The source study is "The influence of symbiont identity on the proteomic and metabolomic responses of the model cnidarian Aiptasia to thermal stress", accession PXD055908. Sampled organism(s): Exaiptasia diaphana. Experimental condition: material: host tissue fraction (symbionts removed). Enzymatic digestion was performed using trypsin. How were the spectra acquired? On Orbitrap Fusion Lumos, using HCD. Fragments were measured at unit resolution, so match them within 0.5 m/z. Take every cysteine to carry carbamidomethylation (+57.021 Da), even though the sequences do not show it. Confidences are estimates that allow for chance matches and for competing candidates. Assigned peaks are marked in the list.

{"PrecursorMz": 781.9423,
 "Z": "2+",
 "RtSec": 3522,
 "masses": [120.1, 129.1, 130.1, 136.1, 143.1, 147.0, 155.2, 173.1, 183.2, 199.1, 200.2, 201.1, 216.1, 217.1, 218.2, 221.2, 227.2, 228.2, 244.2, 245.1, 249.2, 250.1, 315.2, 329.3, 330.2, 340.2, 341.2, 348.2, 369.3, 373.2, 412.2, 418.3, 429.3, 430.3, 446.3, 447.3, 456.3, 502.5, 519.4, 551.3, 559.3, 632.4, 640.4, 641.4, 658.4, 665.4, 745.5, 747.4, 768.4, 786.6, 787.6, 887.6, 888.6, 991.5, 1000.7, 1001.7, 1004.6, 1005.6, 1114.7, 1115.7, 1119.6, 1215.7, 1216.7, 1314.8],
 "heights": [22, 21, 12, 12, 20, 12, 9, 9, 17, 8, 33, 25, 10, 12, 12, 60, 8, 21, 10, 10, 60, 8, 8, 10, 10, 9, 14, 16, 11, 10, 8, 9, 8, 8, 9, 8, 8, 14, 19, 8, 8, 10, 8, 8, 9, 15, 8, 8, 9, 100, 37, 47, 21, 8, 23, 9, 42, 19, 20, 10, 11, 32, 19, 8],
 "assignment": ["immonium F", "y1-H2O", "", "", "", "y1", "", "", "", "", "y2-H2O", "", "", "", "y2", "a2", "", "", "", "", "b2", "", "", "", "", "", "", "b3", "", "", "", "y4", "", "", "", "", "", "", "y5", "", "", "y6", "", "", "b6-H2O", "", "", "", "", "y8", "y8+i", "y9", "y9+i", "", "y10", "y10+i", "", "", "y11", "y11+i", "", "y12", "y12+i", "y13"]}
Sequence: TFVTNLTPGITSLAK
ID confidence: 0.99
Formula: C71H119N17O22
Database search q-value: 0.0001
Organism: Exaiptasia diaphana